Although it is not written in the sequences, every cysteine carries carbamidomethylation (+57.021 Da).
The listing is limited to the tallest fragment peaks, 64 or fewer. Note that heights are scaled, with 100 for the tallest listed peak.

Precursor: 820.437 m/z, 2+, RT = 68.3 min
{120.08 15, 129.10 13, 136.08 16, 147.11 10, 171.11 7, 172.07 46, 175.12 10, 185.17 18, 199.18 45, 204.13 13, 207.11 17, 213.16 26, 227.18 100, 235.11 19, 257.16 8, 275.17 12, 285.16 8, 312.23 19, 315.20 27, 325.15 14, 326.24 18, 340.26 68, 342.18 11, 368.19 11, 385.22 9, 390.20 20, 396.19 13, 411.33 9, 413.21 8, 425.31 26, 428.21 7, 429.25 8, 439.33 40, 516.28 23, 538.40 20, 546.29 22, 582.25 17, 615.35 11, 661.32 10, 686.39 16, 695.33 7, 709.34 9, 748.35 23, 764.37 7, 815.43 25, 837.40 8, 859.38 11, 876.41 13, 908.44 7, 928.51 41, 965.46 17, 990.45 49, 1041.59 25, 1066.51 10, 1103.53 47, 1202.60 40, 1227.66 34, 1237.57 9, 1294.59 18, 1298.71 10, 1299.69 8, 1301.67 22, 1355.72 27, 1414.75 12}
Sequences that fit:
1) GNIGAGEIIEAVSNPAK [98%]
Modified residues: none; Formula: C70H118N20O25; Matched intensity: 31%; Bonds covered: 12 of 16; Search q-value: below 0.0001; Organism: Ectocarpus siliculosus; Precursor neutral mass: 1638.859 Da; Stretches of unproven order: G1-N2, G6-E7, S13-N14, P15-A16
Marked peaks:
129.10 → y1-H2O
147.11 → y1
172.07 → b2
257.16 → a3
285.16 → b3
315.20 → y3
325.15 → b4-NH3
342.18 → b4
385.22 → a5
396.19 → b5-NH3
413.21 → b5
516.28 → y5
582.25 → b7-NH3
615.35 → y6
686.39 → y7
695.33 → b8-NH3
815.43 → y8
928.51 → y9
1041.59 → y10
1227.66 → y12
1298.71 → y13
1355.72 → y14
Further peaks fit a co-eluting peptide: IIIVVINQSDGVDAGK/2 at m/z 820.97, with y2 204.13, b2 227.18, y3 275.17, b3 340.26, y4 390.20, b4 439.33, b5 538.40, y6 546.29, y7 661.32, y8 748.35, y9 876.41, y10 990.45, y11 1103.53, y12 1202.60, y13 1301.67, y14 1414.75

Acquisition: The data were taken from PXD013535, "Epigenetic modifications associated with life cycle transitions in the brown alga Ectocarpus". The sample was taken from Ectocarpus siliculosus. Sample conditions: strain: Ec32; material: histones from isolated nuclei; extract: acid-extracted histones, SDS-PAGE gel band, protease digest. Enzymatic digestion was performed using trypsin. Precursors were fragmented using HCD; instrument: Q Exactive HF-X.